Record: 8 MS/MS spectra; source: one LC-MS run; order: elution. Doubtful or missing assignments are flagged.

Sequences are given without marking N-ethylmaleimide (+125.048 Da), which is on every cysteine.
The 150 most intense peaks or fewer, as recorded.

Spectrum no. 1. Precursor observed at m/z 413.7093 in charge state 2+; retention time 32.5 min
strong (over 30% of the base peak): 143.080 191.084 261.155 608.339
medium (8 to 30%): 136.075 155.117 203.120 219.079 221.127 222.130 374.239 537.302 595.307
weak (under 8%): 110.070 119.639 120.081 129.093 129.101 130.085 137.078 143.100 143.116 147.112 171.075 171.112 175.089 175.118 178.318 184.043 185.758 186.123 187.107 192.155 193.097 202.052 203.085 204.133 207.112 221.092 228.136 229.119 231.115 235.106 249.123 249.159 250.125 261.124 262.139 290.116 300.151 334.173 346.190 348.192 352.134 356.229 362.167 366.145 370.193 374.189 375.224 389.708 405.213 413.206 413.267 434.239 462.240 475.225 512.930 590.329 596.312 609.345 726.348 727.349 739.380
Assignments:
- 147.112: y1 +K
- 204.133: y2 +G
- 261.155: y3 +G
- 374.239: y4 +L
- 537.302: y5 +Y
- 608.339: y6 +A
- 739.380: y7 +M
- 370.193: y7^2+
- 219.079: b2 +SM
- 290.116: b3 +A
- 129.101: y1-H2O
- 130.085: y1-NH3
- 186.123: y2-H2O
- 187.107: y2-NH3
- 356.229: y4-H2O
- 191.084: a2
- 143.116: LG-CO internal
- 171.112: LG internal
- 175.089: MA-CO internal
- 203.085: MA internal
- 207.112: AY-CO internal
- 235.106: AY internal
- 334.173: YLG internal
- 348.192: AYL internal
- 366.145: MAY internal
- 405.213: AYLG internal
- 136.075: imm Y
- 137.078: imm Y isotope
- 609.345: y6 isotope
Sequence: SMAYLGGK
Posterior probability: 0.99
Intensity explained: 63%

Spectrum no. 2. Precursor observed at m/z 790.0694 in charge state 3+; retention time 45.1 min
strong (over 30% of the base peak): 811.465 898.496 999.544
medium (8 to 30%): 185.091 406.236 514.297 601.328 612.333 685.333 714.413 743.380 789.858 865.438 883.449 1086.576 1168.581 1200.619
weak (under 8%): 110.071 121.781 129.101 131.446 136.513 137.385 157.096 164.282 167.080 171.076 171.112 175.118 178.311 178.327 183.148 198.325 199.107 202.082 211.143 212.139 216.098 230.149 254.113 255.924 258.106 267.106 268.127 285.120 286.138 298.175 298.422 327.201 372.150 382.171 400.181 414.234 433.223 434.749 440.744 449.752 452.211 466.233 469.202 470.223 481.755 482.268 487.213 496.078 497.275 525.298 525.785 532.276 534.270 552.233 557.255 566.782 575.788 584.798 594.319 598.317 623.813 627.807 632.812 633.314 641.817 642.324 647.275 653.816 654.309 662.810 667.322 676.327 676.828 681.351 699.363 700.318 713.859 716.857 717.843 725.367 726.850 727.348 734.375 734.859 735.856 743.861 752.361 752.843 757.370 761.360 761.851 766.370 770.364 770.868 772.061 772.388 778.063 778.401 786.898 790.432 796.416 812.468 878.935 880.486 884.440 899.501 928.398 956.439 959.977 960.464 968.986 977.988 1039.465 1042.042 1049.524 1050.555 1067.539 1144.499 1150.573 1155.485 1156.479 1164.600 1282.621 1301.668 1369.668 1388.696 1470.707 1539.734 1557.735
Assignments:
- 175.118: y1 +R
- 514.297: y4 +PLE
- 601.328: y5 +S
- 714.413: y6 +L
- 811.465: y7 +P
- 406.236: y7^2+
- 898.496: y8 +S
- 449.752: y8^2+
- 999.544: y9 +T
- 1086.576: y10 +S
- 1200.619: y11 +N
- 1301.668: y12 +T
- 1388.696: y13 +S
- 743.380: y14^2+ +P
- 786.898: y15^2+ +S
- 878.935: y17^2+ +PS
- 977.988: y19^2+ +PT
- 1042.042: y20^2+ +K
- 185.091: b2 +SP
- 286.138: b3 +T
- 414.234: b4 +K
- 612.333: b6 +PT
- 796.416: b8 +PS
- 883.449: b9 +S
- 1067.539: b11 +PS
- 534.270: b11^2+
- 1168.581: b12 +T
- 584.798: b12^2+
- 1282.621: b13 +N
- 641.817: b13^2+
- 1369.668: b14 +S
- 685.333: b14^2+
- 1470.707: b15 +T
- 1557.735: b16 +S
- 884.440: b18^2+ +PL
- 497.275: y4-NH3
- 880.486: y8-H2O
- 440.744: y8-H2O^2+
- 734.375: y14-H2O^2+
- 734.859: y14-NH3^2+
- 968.986: y19-H2O^2+
- 167.080: b2-H2O
- 268.127: b3-H2O
- 199.107: b4-NH3^2+
- 594.319: b6-H2O
- 865.438: b9-H2O
- 433.223: b9-H2O^2+
- 1049.524: b11-H2O
- 1150.573: b12-H2O
- 575.788: b12-H2O^2+
- 632.812: b13-H2O^2+
- 676.327: b14-H2O^2+
- 726.850: b15-H2O^2+
- 1539.734: b16-H2O
- 770.364: b16-H2O^2+
- 157.096: a2
- 183.148: PL-CO internal
- 202.082: NS internal
- 211.143: PL internal
- 212.139: TK-H2O internal
- 216.098: TN internal
- 230.149: TK internal
- 298.175: SPL internal
- 327.201: PTK internal
- 400.181: PSTN internal
- 470.223: PTPSS internal
- 487.213: PSTNS internal
- 525.298: PTKPT internal
- 557.255: PSSPST internal
- 633.314: b13-H2O^2+ isotope
- 642.324: b13^2+ isotope
- 676.828: b14-H2O^2+ isotope
- 727.348: b15-H2O^2+ isotope
- 770.868: b16-H2O^2+ isotope
- 812.468: y7 isotope
- 899.501: y8 isotope
Sequence: SPTKPTPSSPSTNSTSPLSPLER
Posterior probability: 0.99
Intensity explained: 77%

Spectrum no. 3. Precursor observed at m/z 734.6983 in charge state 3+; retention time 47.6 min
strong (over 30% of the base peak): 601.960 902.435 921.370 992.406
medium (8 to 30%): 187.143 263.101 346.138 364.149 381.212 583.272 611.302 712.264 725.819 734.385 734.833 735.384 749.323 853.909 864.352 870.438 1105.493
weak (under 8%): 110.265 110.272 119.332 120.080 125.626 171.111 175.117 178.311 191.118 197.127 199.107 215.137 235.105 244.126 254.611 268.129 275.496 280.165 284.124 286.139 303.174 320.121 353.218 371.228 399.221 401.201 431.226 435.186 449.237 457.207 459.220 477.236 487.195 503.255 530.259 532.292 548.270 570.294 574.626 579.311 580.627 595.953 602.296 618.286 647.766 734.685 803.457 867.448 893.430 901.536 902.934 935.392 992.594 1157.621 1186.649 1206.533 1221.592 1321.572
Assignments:
- 175.117: y1 +R
- 532.292: y4 +PLM[+15.9949]
- 867.448: y7 +PHT
- 1221.592: y10 +PEQ
- 611.302: y10^2+
- 853.909: y15^2+
- 902.435: y16^2+ +P
- 199.107: b2 +TP
- 286.139: b3 +S
- 399.221: b4 +L
- 870.438: y16-CH4SO^2+
- 893.430: y16-H2O^2+
- 268.129: b3-H2O
- 381.212: b4-H2O
- 171.111: a2
- 371.228: a4
- 583.272: PPATTD internal
- 902.934: y16^2+ isotope
Sequence: TPSLPPATTDPEQPHTPLM[+15.9949]R
Posterior probability: 0.90
Intensity explained: 28% | Source protein: BY PROTMAP: gi|342319417|gb|EGU11366.1| tRNA guanine-N7-methyltransferase subunit TRM82 [Rhodotorula glutinis ATCC 204091] (FGENESH: predicted gene_8.461, A0A0K3CJP8) | Position in protein: 400-419

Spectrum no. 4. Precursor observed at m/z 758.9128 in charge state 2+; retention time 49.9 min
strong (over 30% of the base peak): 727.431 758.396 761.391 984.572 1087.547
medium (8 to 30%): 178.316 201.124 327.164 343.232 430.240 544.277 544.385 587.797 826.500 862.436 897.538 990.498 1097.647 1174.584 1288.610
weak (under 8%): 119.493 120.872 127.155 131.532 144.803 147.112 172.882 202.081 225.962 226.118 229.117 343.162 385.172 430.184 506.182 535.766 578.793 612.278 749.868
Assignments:
- 147.112: y1 +K
- 343.232: y3 +PV
- 727.431: y7
- 826.500: y8 +V
- 897.538: y9 +A
- 984.572: y10 +S
- 1097.647: y11 +I
- 1174.584: b13
Sequence: TSSGSISAVPTSVPVK
Posterior probability: 0.90
Intensity explained: 25%

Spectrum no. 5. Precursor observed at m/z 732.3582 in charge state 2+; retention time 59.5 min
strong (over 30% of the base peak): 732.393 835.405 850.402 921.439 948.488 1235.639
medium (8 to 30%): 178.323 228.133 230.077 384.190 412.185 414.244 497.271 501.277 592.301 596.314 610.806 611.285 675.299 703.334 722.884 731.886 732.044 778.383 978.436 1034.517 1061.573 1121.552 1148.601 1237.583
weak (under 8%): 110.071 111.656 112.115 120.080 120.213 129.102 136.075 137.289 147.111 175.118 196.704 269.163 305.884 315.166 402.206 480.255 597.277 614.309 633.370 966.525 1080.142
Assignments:
- 175.118: y1 +R
- 414.244: y4 +PAA
- 501.277: y5 +S
- 703.334: y7 +SD
- 850.402: y8 +F
- 921.439: y9 +A
- 1034.517: y10 +L
- 1121.552: y11 +S
- 230.077: b2 +DN
- 614.309: b6
- 412.185: b4-H2O
- 315.166: a3
- 120.080: imm F
Sequence: DNISLAFSDSPAAR
Posterior probability: 0.99
Intensity explained: 25% | Source protein: Nicotinamide N-methyltransferase (FGENESH: predicted gene_3.469, A0A0K3CBZ5) | Position in protein: 134-147

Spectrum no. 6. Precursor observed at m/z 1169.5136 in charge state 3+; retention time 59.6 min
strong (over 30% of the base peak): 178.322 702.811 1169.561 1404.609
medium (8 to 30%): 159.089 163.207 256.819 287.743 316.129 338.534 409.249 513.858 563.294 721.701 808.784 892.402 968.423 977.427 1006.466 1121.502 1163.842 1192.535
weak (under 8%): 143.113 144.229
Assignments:
- 563.294: y5
- 1006.466: y10
- 1121.502: y11 +D
- 1192.535: y12 +A
- 1404.609: y14 +PD
- 702.811: y14^2+
- 316.129: b2 +WE
- 892.402: b16^2+
- 977.427: b18-H2O^2+
- 1163.842: precursor-NH3^3+
- 159.089: imm W
Sequence: WEMPNERPEIASSQGASTMPDADGNNASGPSFR
Posterior probability: 0.60

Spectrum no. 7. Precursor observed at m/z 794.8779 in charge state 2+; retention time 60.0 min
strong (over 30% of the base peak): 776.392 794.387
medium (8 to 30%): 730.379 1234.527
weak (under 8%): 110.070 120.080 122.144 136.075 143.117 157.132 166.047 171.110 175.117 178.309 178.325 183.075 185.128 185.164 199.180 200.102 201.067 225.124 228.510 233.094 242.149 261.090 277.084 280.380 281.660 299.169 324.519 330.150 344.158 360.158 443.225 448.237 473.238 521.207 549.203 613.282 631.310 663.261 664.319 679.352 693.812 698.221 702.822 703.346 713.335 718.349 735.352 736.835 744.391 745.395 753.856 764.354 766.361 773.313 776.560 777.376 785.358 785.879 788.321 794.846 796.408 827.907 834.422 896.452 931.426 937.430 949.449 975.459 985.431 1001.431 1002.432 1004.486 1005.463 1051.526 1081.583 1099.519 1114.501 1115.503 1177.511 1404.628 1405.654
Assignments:
- 448.237: y4
- 664.319: y6 +SE
- 735.352: y7 +A
- 834.422: y8 +V
- 949.449: y9 +D
- 1177.511: y10 +C
- 1234.527: y11 +G
- 1404.628: y13 +GL
- 702.822: y13^2+
- 185.128: b2 +AI
- 242.149: b3 +G
- 931.426: y9-H2O
- 693.812: y13-H2O^2+
- 157.132: a2
- 785.879: precursor-H2O^2+
Sequence: AIGLGCDVASEDSVK
Posterior probability: 0.99
Intensity explained: 14%

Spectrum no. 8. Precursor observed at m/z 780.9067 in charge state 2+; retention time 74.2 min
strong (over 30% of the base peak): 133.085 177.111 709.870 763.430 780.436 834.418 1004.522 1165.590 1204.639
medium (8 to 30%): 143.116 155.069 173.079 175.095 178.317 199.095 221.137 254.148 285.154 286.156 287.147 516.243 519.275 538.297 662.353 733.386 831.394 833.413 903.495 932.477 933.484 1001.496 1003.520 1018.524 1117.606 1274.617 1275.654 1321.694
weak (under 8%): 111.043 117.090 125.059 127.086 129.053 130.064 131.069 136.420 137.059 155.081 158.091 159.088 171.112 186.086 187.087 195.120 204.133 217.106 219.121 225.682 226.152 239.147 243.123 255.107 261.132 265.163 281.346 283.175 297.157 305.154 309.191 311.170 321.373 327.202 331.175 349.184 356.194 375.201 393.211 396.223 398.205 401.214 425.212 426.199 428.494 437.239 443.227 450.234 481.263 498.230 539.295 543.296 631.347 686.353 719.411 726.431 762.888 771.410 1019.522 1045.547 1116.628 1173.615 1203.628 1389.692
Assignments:
- 662.353: y6
- 733.386: y7 +A
- 903.495: y9 +GI
- 1018.524: y10 +D
- 1165.590: y11 +F
- 1321.694: y13 +GV
- 709.870: y14^2+ +P
- 297.157: b4
- 396.223: b5 +V
- 543.296: b6 +F
- 1001.496: y10-NH3
- 254.148: PGV internal
- 516.243: PGVFD internal
- 1019.522: y10 isotope
Sequence: AAPGVFDGIAPMSSLK
Posterior probability: 0.99
Intensity explained: 23%
Probably mixed in: GINASIAVWQDVTGK (2+, m/z 779.91): b2 171.112, y2 204.133, b3 285.154, b4 356.194, b5 443.227, y5 519.275, y7 833.413, y8 932.477, y9 1003.520, y11 1203.628

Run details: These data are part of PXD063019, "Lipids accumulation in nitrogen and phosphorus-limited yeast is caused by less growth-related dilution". The study's record names Yarrowia lipolytica and Rhodotorula toruloides. Recorded for this sample: strain: IFO0880; material: cells; method: label-free data-dependent acquisition, Orbitrap Fusion Lumos. The sample was digested using trypsin. MS/MS fragmentation: HCD.